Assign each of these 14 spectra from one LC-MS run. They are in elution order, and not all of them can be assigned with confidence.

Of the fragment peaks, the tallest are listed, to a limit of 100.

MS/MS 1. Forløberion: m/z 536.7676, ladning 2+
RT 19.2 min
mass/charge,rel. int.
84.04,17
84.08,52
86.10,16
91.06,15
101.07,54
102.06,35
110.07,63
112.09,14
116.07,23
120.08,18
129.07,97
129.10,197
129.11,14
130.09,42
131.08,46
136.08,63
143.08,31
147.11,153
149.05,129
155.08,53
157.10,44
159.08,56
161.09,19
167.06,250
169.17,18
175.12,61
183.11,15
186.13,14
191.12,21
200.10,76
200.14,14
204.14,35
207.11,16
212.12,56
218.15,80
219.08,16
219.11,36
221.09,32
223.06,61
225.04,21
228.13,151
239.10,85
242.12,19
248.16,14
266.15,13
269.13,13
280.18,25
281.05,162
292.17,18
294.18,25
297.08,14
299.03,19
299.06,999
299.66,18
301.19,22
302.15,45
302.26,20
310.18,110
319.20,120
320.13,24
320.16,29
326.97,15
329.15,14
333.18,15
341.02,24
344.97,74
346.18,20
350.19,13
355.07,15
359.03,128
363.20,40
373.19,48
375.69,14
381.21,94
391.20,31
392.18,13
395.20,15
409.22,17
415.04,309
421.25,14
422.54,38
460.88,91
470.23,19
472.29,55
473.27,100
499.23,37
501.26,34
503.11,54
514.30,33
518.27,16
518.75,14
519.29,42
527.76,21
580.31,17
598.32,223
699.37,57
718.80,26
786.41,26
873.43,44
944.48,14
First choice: GAASSTPPAEGK (0.99)
Formula: C44H73N13O18 | Mass error: +0.9 ppm | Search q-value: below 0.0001 | Taxon: Ectocarpus siliculosus
Fragment annotation: 598.32 y6 | 129.10 y1-H2O | 147.11 y1 | 129.07 b2 | 200.10 b3 | 699.37 y7 | 101.07 a2 | 84.08 immonium K-NH3 | 873.43 y9 | 130.09 y1-NH3 | 102.06 immonium E | 204.14 y2 | 501.26 y5 | 786.41 y8 | 527.76 prec-H2O(2+) | 299.66 y6(2+) | 84.04 immonium E-H2O | 580.31 y6-H2O | 333.18 y3 | 944.48 y10 | 186.13 y2-H2O | 350.19 y7(2+) | 269.13 b4-H2O

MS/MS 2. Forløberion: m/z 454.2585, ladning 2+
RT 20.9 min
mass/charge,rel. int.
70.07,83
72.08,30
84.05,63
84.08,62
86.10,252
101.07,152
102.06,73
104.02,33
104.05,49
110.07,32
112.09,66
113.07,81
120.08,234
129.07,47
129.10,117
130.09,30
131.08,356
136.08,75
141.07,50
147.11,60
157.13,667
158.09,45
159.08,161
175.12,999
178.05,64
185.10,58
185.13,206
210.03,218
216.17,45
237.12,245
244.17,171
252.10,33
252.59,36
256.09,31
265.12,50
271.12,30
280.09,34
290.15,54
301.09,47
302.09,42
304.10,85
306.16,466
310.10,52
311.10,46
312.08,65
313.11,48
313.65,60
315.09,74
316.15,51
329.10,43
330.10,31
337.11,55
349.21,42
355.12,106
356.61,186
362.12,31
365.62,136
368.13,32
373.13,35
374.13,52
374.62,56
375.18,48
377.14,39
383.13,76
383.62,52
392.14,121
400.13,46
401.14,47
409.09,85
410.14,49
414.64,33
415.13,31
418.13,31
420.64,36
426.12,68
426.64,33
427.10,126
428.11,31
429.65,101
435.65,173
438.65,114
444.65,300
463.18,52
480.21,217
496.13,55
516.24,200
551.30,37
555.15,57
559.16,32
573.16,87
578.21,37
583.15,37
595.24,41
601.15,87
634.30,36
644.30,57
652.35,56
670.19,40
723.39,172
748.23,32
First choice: AIATTTTTK (0.98)
Formula: C38H70N10O15 | Mass error: +0.3 ppm | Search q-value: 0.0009
Fragment annotation: 157.13 a2 | 86.10 immonium L/I | 185.13 b2 | 723.39 y7 | 129.10 y1-H2O | 84.08 immonium K-NH3 | 147.11 y1 | 652.35 y6 | 349.21 y3 | 551.30 y5 | 130.09 y1-NH3

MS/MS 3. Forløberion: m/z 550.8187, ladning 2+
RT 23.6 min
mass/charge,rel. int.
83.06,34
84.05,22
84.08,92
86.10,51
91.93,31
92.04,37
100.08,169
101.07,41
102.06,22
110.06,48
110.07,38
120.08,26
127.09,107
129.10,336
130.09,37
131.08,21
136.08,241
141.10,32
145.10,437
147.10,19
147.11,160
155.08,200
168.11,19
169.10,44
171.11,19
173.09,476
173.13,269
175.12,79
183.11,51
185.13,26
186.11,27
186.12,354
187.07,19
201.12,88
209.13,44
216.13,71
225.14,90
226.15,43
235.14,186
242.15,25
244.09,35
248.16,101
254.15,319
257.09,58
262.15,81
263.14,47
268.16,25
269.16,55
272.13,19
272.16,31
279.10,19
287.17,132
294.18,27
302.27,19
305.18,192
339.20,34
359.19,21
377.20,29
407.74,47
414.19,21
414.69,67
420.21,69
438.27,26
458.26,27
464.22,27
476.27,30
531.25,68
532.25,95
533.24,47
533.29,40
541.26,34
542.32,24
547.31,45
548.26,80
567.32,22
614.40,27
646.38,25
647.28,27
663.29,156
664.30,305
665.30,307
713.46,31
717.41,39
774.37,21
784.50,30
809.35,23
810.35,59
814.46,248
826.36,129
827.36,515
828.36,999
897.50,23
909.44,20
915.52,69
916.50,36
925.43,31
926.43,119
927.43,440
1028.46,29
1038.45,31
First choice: GKTPAVAVETK (0.99)
Formula: C48H85N13O16 | Mass error: -0.8 ppm | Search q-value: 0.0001 | Taxon: Ectocarpus siliculosus
Fragment annotation: 186.12 b2 | 129.10 y1-H2O | 814.46 y8 | 147.11 y1 | 287.17 b3 | 248.16 y2 | 84.08 immonium K-NH3 | 915.52 y9 | 269.16 b3-H2O | 407.74 y8(2+) | 547.31 y5 | 169.10 b2-NH3 | 717.41 y7 | 130.09 y1-NH3 | 476.27 y4 | 377.20 y3 | 458.26 y9(2+) | 646.38 y6 | 897.50 y9-H2O | 84.05 immonium E-H2O | 102.06 immonium E | 359.19 y3-H2O | 168.11 b2-H2O

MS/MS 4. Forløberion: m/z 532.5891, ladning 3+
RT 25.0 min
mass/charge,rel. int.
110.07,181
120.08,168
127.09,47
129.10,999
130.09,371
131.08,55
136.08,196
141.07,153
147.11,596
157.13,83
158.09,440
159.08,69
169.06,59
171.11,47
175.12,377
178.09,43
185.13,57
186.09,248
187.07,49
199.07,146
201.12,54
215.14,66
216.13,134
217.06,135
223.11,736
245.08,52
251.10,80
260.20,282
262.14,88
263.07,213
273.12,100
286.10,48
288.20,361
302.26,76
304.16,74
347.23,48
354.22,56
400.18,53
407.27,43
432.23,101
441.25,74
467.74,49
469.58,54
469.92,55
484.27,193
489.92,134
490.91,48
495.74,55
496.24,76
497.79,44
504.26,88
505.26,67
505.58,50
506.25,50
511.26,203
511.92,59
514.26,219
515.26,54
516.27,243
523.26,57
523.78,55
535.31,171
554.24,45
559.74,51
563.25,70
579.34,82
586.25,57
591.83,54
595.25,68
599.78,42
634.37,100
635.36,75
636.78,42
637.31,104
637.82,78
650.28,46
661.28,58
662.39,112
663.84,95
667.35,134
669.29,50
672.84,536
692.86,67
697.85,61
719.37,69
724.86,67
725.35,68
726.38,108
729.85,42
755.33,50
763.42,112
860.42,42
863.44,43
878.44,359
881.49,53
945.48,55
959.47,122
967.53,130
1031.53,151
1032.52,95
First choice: M[Oxidation]DSSKPAHM[Oxidation]TAFLK (0.99)
Formula: C68H110N18O22S2 | Mass error: -1.8 ppm | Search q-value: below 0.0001 | Taxon: Ectocarpus siliculosus
Fragment annotation: 129.10 y1-H2O | 147.11 y1 | 130.09 y1-NH3 | 260.20 y2 | 516.27 y9(2+) | 263.07 b2 | 511.26 prec-CH4SO(3+) | 484.27 y9-CH4SO(2+) | 110.07 immonium H | 120.08 immonium F | 1031.53 y9 | 199.07 b2-CH4SO | 667.35 y12(2+) | 967.53 y9-CH4SO | 662.39 y6-CH4SO | 726.38 y6 | 432.23 y7(2+) | 579.34 y5 | 595.25 b11(2+) | 724.86 y13(2+) | 692.86 y13-CH4SO(2+) | 586.25 b11-H2O(2+) | 559.74 b10(2+) | 467.74 y8(2+) | 286.10 b3-CH4SO | 554.24 PAHM[Oxidation]T internal | 863.44 y7 | 407.27 y3

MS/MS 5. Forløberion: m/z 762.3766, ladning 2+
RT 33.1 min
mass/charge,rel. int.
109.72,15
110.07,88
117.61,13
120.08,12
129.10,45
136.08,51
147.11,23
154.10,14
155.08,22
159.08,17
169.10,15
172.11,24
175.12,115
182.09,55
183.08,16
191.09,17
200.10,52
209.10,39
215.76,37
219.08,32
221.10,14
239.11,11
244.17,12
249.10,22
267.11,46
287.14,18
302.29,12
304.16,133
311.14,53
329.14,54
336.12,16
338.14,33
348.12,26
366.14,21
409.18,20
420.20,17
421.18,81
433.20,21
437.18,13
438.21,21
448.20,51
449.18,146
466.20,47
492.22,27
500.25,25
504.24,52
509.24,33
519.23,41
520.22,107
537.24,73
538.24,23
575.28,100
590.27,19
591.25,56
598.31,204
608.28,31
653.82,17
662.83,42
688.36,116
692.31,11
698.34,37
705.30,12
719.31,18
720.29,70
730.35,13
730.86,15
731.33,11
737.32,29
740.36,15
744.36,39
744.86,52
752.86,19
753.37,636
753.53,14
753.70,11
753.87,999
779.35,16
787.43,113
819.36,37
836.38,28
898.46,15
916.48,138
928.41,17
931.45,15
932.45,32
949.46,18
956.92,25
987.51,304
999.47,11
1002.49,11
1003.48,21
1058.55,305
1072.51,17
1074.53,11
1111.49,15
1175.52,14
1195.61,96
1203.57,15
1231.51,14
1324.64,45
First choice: QAEHAAEVIAAEER (0.99)
Formula: C63H102N20O24 | Mass error: +0.7 ppm | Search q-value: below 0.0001 | Taxon: Ectocarpus siliculosus
Fragment annotation: 753.87 prec-NH3(2+) | 753.37 prec-H2O(2+) | 1058.55 y10 | 987.51 y9 | 598.31 y11(2+) | 449.18 b4-NH3 | 916.48 y8 | 304.16 y2 | 688.36 y6 | 175.12 y1 | 787.43 y7 | 520.22 b5-NH3 | 575.28 y5 | 1195.61 y11 | 110.07 immonium H | 537.24 b5 | 720.29 b7-NH3 | 591.25 b6-NH3 | 182.09 b2-H2O | 329.14 b3 | 311.14 b3-H2O | 200.10 b2 | 504.24 y4 | 448.20 b4-H2O | 466.20 b4 | 267.11 EH internal | 662.83 y12(2+) | 519.23 b5-H2O | 209.10 HA internal | 698.34 y13(2+) | 819.36 b8-NH3 | 338.14 AEH internal | 509.24 a5 | 932.45 b9-NH3 | 608.28 b6 | 737.32 b7 | 836.38 b8 | 172.11 a2 | 249.10 EH-H2O internal | 433.20 y3 | 438.21 a4 | 1003.48 b10-NH3 | 409.18 AEHA internal | 590.27 b6-H2O | 287.14 y2-NH3 | 719.31 b7-H2O | 653.82 y12-H2O(2+) | 183.08 b2-NH3 | 898.46 y8-H2O | 1074.53 b11-NH3 | 239.11 EH-CO internal | 1002.49 b10-H2O

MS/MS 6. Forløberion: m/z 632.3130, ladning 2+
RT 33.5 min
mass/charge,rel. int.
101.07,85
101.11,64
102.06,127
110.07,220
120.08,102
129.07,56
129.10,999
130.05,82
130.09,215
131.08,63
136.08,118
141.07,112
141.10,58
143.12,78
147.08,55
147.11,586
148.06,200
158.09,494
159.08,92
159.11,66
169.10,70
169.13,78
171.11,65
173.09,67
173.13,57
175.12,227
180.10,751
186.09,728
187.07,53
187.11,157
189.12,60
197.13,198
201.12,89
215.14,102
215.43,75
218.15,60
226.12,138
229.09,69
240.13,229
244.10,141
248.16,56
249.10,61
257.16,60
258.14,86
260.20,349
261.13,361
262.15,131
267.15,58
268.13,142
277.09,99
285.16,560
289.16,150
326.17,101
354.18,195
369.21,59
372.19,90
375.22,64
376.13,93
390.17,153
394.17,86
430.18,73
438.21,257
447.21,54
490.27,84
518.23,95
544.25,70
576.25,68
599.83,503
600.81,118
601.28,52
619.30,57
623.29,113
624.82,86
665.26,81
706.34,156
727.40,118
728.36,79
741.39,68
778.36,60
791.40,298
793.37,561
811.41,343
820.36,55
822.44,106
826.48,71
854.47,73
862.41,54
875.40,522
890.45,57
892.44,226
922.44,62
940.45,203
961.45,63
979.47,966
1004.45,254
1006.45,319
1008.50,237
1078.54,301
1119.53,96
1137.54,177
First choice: NAVSVSSEVESR (0.99)
Formula: C50H86N16O22 | Mass error: +0.9 ppm | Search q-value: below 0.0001 | Taxon: Ectocarpus siliculosus
Fragment annotation: 979.47 y9 | 186.09 b2 | 793.37 y7 | 285.16 b3 | 875.40 y8-NH3 | 158.09 a2 | 1078.54 y10 | 438.21 y8-NH3(2+) | 240.13 AVS-H2O internal | 175.12 y1 | 892.44 y8 | 354.18 b4-H2O | 706.34 y6 | 268.13 b3-NH3 | 262.15 y2 | 102.06 immonium E | 372.19 b4 | 258.14 AVS internal | 490.27 y4 | 961.45 y9-H2O | 257.16 a3 | 267.15 b3-H2O | 619.30 y5

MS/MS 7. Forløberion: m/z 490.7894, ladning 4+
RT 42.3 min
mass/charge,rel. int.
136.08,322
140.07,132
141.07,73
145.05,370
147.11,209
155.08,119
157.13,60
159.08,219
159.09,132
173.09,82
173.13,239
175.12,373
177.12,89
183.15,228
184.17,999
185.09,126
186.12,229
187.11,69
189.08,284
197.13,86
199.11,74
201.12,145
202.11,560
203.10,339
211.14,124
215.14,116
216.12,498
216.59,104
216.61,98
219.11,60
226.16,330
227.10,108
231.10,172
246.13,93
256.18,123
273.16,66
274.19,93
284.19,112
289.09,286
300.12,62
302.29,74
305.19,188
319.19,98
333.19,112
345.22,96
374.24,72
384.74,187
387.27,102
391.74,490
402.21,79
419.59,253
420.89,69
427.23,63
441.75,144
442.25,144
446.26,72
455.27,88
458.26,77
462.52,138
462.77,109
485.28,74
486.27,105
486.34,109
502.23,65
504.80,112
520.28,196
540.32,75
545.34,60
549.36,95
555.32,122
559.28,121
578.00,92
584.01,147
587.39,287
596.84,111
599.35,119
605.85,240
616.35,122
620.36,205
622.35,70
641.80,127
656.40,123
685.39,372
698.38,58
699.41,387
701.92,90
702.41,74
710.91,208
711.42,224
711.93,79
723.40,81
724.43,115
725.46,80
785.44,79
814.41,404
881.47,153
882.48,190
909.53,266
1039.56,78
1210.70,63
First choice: LPGSGKPITTVGQHTVLVR (0.99)
Formula: C87H150N26O25 | Mass error: +1.0 ppm | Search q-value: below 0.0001 | Taxon: Ectocarpus siliculosus
Fragment annotation: 175.12 y1 | 587.39 y5 | 909.53 y8 | 605.85 y11(2+) | 183.15 a2 | 711.42 y13(2+) iso1 | 710.91 y13(2+) | 584.01 y17(3+) | 462.52 y18(4+) | 211.14 b2 | 256.18 y2-H2O | 616.35 y18(3+) | 555.32 y10(2+) | 724.43 y6 | 504.80 y9(2+) | 596.84 y11-H2O(2+) | 462.77 y18(4+) iso1 | 486.34 y4 | 387.27 y3 | 319.19 b7(2+) | 274.19 y2 | 701.92 y13-H2O(2+) | 455.27 y8(2+) | 540.32 b6 | 702.41 y13-NH3(2+) | 446.26 y8-H2O(2+) | 273.16 SGK internal | 1210.70 y11 | 427.23 PGSGK internal

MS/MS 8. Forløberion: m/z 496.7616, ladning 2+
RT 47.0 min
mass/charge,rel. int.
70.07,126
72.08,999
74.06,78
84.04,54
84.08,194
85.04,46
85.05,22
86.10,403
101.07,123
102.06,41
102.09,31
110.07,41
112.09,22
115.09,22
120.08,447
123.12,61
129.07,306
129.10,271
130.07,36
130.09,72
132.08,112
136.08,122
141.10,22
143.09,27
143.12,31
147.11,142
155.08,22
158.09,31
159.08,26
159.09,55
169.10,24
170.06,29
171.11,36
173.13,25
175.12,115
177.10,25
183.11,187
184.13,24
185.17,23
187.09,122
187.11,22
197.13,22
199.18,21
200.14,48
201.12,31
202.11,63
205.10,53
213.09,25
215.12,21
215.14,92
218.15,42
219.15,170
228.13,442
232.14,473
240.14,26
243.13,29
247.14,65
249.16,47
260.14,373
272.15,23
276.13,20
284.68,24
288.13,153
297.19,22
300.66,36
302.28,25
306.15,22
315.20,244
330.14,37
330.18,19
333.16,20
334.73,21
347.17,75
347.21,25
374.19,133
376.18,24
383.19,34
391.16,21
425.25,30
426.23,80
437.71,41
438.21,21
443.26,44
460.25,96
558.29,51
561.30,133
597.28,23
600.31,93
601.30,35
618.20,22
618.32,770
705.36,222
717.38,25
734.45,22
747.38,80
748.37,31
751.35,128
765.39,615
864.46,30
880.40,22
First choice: GAVFGTIDGR (0.99)
Formula: C43H69N13O14 | Mass error: -0.0 ppm | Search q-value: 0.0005 | Taxon: Ectocarpus siliculosus
Fragment annotation: 72.08 immonium V | 618.32 y6 | 765.39 y7 | 232.14 y2 | 120.08 immonium F | 228.13 b3 | 86.10 immonium L/I | 129.07 b2 | 219.15 VF-CO internal | 561.30 y5 | 374.19 y7-H2O(2+) | 101.07 a2 | 175.12 y1 | 460.25 y4 | 600.31 y6-H2O | 215.14 TI internal | 747.38 y7-H2O | 74.06 immonium T | 347.17 y3 | 247.14 VF internal | 205.10 FG internal | 200.14 a3 | 330.14 y3-NH3 | 171.11 AV internal | 300.66 y6-H2O(2+) | 601.30 y6-NH3 | 383.19 y7(2+) | 158.09 y1-NH3 | 143.12 AV-CO internal | 864.46 y8 | 159.08 GT internal | 177.10 FG-CO internal | 272.15 y5-H2O(2+) | 112.09 immonium R-NH3 | 197.13 TI-H2O internal | 215.12 y2-NH3
Probably mixed in: TWFDQPAK (2+, m/z 496.74): 147.11 y1 | 218.15 y2 | 288.13 b2 | 315.20 y3 | 443.26 y4 | 558.29 y5 | 705.36 y6

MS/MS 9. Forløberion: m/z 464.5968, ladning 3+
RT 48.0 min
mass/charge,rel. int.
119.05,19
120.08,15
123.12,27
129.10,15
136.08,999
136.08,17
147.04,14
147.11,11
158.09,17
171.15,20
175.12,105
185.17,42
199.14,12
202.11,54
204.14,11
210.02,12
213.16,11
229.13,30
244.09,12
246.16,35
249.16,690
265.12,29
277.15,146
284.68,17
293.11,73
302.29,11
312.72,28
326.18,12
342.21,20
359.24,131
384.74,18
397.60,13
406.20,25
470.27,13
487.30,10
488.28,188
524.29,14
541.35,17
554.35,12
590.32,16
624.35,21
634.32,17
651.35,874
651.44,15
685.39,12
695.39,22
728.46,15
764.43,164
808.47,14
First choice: VLDQQLAHALQR (0.90)
Formula: C60H102N20O18 | Mass error: +0.3 ppm | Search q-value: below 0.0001 | Taxon: Ectocarpus siliculosus
Fragment annotation: 175.12 y1 | 185.17 a2 | 695.39 y6 | 624.35 y5 | 158.09 y1-NH3 | 590.32 y10(2+) | 808.47 y7 | 524.29 y9-NH3(2+) | 470.27 y4-NH3 | 213.16 b2 | 487.30 y4
Probably mixed in: YLYEIAR (2+, m/z 464.25): 246.16 y2 | 277.15 b2 | 359.24 y3 | 488.28 y4 | 651.35 y5 | 764.43 y6

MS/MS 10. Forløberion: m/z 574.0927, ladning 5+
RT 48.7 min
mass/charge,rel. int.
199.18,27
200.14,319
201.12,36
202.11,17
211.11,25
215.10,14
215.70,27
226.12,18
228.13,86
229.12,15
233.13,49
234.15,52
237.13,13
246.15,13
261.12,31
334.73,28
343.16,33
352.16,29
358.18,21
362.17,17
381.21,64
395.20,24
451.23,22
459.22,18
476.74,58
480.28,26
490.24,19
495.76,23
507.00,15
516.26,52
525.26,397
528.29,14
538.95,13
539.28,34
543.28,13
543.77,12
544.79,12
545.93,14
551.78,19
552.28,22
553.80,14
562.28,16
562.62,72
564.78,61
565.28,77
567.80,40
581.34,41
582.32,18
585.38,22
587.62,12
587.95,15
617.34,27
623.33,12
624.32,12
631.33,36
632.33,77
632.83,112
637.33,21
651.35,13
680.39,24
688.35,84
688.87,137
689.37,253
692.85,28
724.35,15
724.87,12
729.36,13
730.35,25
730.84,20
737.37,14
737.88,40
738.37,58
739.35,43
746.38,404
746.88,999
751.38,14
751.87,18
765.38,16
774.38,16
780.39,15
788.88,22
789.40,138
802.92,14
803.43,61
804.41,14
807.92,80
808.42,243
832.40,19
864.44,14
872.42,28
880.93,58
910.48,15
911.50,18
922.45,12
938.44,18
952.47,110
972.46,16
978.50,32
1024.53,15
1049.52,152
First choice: VDVHLSVNKNPSVSDNHNTEVTVFSK (0.90)
Formula: C123H196N36O43 | Mass error: +0.5 ppm | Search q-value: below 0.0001 | Taxon: Ectocarpus siliculosus
Fragment annotation: 381.21 y3 | 880.93 y16(2+) | 234.15 y2 | 739.35 y13(2+) | 581.34 y5 | 872.42 y16-NH3(2+) | 480.28 y4 | 730.35 y13-H2O(2+) | 680.39 y6 | 451.23 b4 | 788.88 y14(2+) | 637.33 b12-NH3(2+) | 730.84 y13-NH3(2+) | 832.40 y15(2+) | 226.12 b4(2+) | 1024.53 y9 | 587.95 y16(3+) iso1 | 910.48 y8 | 553.80 b10(2+) | 215.10 b2 | 864.44 b8 | 651.35 b6 | 544.79 b10-H2O(2+) | 587.62 y16(3+)

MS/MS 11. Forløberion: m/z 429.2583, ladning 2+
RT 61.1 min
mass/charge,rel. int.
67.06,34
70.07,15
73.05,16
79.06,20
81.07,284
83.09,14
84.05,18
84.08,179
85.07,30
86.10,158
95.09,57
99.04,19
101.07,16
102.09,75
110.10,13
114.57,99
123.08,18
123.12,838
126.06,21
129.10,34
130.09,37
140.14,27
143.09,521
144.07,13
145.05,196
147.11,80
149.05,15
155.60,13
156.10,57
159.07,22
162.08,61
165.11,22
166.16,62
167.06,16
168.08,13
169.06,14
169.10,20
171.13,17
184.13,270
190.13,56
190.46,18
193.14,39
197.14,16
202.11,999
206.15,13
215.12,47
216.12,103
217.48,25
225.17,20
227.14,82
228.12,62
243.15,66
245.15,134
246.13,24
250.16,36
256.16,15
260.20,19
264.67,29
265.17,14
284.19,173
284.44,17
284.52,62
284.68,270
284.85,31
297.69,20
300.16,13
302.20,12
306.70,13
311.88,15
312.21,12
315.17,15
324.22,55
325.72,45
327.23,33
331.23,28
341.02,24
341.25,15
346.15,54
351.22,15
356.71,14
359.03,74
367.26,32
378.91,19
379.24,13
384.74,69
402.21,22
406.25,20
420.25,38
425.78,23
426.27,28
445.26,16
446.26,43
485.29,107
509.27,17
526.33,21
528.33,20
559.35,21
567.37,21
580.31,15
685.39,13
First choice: QGLLDALK (0.90)
Formula: C38H68N10O12 | Mass error: +0.3 ppm | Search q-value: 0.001 | Taxon: Ectocarpus siliculosus
Fragment annotation: 84.08 immonium K-NH3 | 86.10 immonium L/I | 147.11 y1 | 446.26 y4 | 420.25 prec-H2O(2+) | 130.09 y1-NH3 | 129.10 y1-H2O | 331.23 y3 | 559.35 y5 | 260.20 y2 | 84.05 immonium Q-NH3 | 509.27 b5-H2O | 101.07 a1 | 580.31 b6-H2O | 169.06 b2-NH3 | 168.08 b2-H2O

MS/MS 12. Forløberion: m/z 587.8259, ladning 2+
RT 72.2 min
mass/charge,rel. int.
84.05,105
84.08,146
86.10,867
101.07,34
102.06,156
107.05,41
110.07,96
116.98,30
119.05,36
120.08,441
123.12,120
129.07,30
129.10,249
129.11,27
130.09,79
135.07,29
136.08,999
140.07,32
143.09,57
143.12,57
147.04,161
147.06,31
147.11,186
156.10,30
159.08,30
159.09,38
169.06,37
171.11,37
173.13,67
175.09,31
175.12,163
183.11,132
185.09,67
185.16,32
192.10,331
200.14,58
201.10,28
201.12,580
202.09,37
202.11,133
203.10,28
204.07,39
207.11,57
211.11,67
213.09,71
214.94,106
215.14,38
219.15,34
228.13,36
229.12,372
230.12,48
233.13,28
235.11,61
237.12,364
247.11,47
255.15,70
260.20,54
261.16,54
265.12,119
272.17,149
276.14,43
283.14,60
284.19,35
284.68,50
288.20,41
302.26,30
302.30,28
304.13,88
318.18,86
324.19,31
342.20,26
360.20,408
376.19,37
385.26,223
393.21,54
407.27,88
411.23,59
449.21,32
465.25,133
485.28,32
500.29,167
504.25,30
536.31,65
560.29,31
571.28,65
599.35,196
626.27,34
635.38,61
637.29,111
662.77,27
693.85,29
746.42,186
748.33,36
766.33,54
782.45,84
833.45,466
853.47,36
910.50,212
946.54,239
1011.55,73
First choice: EVISFVDIPR (0.99)
Formula: C54H87N13O16 | Mass error: -1.8 ppm | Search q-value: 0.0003 | Taxon: Ectocarpus siliculosus
Fragment annotation: 86.10 immonium L/I | 201.12 a2 | 833.45 y7 | 120.08 immonium F | 229.12 b2 | 946.54 y8 | 385.26 y3 | 599.35 y5 | 746.42 y6 | 500.29 y4 | 175.12 y1 | 102.06 a1 | 272.17 y2 | 84.05 immonium E-H2O | 255.15 y2-NH3 | 211.11 b2-H2O | 411.23 b4-H2O | 449.21 SFVD internal | 324.19 b3-H2O | 129.11 immonium R | 342.20 b3

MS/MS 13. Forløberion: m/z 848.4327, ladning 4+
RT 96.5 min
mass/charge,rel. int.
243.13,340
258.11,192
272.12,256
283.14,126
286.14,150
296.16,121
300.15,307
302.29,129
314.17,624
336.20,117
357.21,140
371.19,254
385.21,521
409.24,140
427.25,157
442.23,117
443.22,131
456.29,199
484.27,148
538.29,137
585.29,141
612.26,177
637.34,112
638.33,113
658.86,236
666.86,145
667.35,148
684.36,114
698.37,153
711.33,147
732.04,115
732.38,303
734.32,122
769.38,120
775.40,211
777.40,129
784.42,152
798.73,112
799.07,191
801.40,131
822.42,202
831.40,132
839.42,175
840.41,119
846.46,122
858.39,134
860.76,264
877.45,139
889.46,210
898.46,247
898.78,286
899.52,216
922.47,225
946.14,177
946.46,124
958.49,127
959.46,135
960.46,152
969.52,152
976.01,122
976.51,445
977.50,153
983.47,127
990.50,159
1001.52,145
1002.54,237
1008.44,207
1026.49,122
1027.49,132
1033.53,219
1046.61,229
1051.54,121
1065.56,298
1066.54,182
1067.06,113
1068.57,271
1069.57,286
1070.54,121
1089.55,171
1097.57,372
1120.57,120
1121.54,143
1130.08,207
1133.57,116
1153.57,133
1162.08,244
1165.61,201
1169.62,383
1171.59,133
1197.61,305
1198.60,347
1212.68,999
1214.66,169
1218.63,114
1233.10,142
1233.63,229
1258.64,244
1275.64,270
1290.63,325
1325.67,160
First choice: EALLEAALDAAEGADMLM[Oxidation]VKPGM[Oxidation]PYLDVIRR (0.50); else EALLEAALDAAEGADM[Oxidation]LMVKPGM[Oxidation]PYLDVIRR (0.30); else EALLEAALDAAEGADM[Oxidation]LM[Oxidation]VKPGMPYLDVIRR (0.10)
The peaks do not settle the modification site.
Taxon: Ectocarpus siliculosus
Fragment annotation for the first candidate: 314.17 b3 | 385.21 LEAA internal | 1097.57 y19(2+) | 1290.63 y23(2+) | 300.15 ALD internal | 1197.61 b12 | 1065.56 y19-CH4SO(2+) | 1069.57 b11 iso1 | 1068.57 b11 | 860.76 y23(3+) | 272.12 EAA internal | 371.19 AALD internal | 898.46 y24(3+) | 1162.08 y20(2+) | 1258.64 y23-CH4SO(2+) | 1033.53 y17(2+) | 1130.08 y20-CH4SO(2+) | 822.42 y22(3+) | 258.11 DAA internal | 799.07 y21(3+) iso1 | 1325.67 b14 | 427.25 b4 | 698.37 b7 | 667.35 y11(2+) iso1 | 666.86 y11(2+) | 1233.10 y22(2+) | 409.24 b4-H2O | 538.29 b5-H2O | 1153.57 y20-NH3(2+) | 976.01 y16(2+) | 296.16 b3-H2O | 732.04 y19(3+) | 1218.63 y10-NH3 | 798.73 y21(3+)

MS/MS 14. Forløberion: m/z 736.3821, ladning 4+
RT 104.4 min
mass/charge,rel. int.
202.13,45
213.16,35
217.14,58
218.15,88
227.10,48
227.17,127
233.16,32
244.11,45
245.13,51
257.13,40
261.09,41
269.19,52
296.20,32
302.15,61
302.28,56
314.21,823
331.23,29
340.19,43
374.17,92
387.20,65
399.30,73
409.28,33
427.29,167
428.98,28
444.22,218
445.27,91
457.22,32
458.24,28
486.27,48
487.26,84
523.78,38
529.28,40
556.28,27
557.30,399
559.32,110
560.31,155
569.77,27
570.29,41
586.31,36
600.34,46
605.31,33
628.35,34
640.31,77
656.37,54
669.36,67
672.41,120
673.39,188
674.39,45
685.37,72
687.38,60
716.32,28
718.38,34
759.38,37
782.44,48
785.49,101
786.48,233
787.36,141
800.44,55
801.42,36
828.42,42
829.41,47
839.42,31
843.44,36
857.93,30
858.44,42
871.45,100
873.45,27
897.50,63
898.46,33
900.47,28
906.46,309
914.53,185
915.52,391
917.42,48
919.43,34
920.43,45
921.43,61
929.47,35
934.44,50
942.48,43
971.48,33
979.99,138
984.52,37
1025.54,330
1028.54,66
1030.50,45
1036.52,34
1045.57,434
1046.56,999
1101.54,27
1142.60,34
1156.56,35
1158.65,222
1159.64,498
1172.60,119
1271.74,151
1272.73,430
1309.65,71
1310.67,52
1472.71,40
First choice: VAMLAAAGWIFPEIYHFPGNTVLGPDR (0.99)
Formula: C139H204N34O35S | Mass error: +1.5 ppm | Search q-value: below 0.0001 | Taxon: Ectocarpus siliculosus
Fragment annotation: 557.30 b6 | 1025.54 y10 | 906.46 y16(2+) | 444.22 y4 | 979.99 y17(2+) | 1172.60 y11 | 871.45 b9 | 640.31 PEIYH internal | 685.37 b8 | 1309.65 y12 | 387.20 y3 | 302.15 b3 | 656.37 y6 | 486.27 b5 | 340.19 PEI internal | 858.44 y15(2+) iso1 | 529.28 y14(3+) | 1472.71 y13 | 984.52 b10 | 843.44 y23(3+) | 1036.52 b19(2+) | 628.35 b7 | 971.48 y17-NH3(2+) | 857.93 y15(2+)
Probably mixed in: TVLIMELINNIAK (2+, m/z 736.43): 218.15 y2 | 314.21 b3 | 331.23 y3 | 427.29 b4 | 445.27 y4 | 559.32 y5 | 672.41 y6 | 687.38 b6 | 785.49 y7 | 914.53 y8 | 1045.57 y9 | 1158.65 y10 | 1271.74 y11

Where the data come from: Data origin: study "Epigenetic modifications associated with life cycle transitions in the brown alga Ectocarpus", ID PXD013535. The biological source of the sample is Ectocarpus siliculosus. Experimental condition: strain: Ec32; material: histones from isolated nuclei; extract: acid-extracted histones, SDS-PAGE gel band, protease digest. Peptides were produced with trypsin as the protease. For these measurements the instrument was Q Exactive HF-X and fragmentation was done by HCD.